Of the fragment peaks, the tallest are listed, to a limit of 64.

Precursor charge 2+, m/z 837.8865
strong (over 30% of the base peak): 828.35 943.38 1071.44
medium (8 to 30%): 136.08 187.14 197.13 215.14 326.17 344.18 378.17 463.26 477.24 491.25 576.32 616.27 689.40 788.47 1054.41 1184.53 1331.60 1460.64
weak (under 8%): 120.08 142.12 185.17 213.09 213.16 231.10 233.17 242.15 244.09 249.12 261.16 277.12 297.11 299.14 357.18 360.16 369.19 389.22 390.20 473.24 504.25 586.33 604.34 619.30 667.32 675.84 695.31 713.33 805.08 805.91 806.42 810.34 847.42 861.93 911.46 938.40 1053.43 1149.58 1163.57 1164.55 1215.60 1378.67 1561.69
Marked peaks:
* 297.11 = y(2)+
* 616.27 = y(4)+
* 828.35 = y(6)+
* 943.38 = y(7)+
* 1071.44 = y(8)+
* 1184.53 = y(9)+
* 1331.60 = y(10)+
* 1460.64 = y(11)+
* 1561.69 = y(12)+
* 215.14 = b(2)+
* 344.18 = b(3)+
* 491.25 = b(4)+
* 604.34 = b(5)+
* 847.42 = b(7)+
* 1215.60 = b(10)+
* 1378.67 = b(11)+
* 810.34 = y(6)-H2O+
* 1053.43 = y(8)-H2O+
* 1054.41 = y(8)-NH3+
* 197.13 = b(2)-H2O+
* 326.17 = b(3)-H2O+
* 473.24 = b(4)-H2O+
* 586.33 = b(5)-H2O+
* 187.14 = a(2)+
* 463.26 = a(4)+
* 213.09 = int DP
* 231.10 = int TE
* 233.17 = int FL-CO
* 242.15 = int LQ
* 244.09 = int QD
* 249.12 = int EF-CO
* 261.16 = int FL
* 277.12 = int EF
* 357.18 = int LQD
* 360.16 = int TEF-H2O
* 369.19 = int PDR
* 378.17 = int TEF
* 389.22 = int FLQ
* 390.20 = int EFL
* 504.25 = int FLQD
* 695.31 = int PDRYY
* 120.08 = Imm-F
* 136.08 = Imm-Y
Proposed peptide: LTEFLQDPDRYYD (prob. 99%)
Mass error: +0.7 ppm
Protein: Galactosylceramide sulfotransferase (GAL3ST1, Q99999)
Location: 193-205
Residues the ladder does not order: P8-D9, Y12-D13

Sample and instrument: The sample was obtained from Homo sapiens. These are HCD spectra.